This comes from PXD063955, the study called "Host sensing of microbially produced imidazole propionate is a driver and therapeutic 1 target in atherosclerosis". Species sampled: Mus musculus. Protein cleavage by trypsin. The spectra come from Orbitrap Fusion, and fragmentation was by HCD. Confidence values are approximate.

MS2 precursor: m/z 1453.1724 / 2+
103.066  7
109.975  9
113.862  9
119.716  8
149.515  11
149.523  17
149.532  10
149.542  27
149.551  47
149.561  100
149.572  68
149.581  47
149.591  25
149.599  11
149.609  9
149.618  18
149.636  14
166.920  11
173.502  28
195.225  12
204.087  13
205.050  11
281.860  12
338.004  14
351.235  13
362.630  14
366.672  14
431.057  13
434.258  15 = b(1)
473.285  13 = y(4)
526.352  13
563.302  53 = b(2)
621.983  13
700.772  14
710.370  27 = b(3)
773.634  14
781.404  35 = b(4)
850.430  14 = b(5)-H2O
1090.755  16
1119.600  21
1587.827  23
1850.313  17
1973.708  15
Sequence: (+304.21)-EEFASTC(+57.02)PDDEEIELAYEQVAR [toss-up]